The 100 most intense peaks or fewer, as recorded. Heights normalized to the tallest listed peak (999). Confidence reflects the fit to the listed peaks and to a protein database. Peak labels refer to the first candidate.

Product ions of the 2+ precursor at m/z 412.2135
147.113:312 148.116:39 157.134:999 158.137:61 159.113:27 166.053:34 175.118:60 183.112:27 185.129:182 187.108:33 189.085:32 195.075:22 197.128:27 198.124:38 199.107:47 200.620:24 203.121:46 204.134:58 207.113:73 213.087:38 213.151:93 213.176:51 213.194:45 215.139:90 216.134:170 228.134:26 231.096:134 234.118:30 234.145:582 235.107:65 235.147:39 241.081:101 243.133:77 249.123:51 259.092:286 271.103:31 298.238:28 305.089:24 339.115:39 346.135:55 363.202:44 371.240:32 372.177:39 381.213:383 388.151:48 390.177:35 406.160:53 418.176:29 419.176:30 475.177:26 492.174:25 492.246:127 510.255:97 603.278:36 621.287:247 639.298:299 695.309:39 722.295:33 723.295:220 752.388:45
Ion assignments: 147.11 y1+; 148.12 y1+ isotope; 157.13 a2+; 158.14 a2+ isotope; 185.13 b2+; 207.11 int(FS-CO); 215.14 int(LE-CO); 216.13 y2-H2O+; 231.10 int(EE-CO); 234.15 y2+; 235.11 int(FS); 235.15 y2+ isotope; 241.08 int(EE-H2O); 243.13 int(LE); 259.09 int(EE); 363.20 y3-H2O+; 372.18 int(LEE); 381.21 y3+; 388.15 int(EEF-H2O); 406.16 int(EEF); 492.25 y4-H2O+; 510.26 y4+; 621.29 y5-H2O+; 639.30 y5+; 752.39 y6+
Best candidate: ALEEFSK
Certainty: 99%
Mods: none; Formula: C37H58N8O13; Theoretical neutral mass: 822.4123 Da; Bonds covered: 6 of 6; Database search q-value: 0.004; Precursor neutral mass: 822.412 Da; Cleavage: one end was not made by the enzyme; Order not shown by the fragments: none

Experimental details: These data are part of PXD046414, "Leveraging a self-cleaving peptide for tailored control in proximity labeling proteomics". organism=Homo sapiens. Conditions of this sample: material: cells; extract: streptavidin pull-down of biotinylated proteins. Proteolysis was carried out with trypsin. Acquisition instrument: Q Exactive HF. Fragment peaks have been charge-reduced to 1+ wherever their charge could be determined.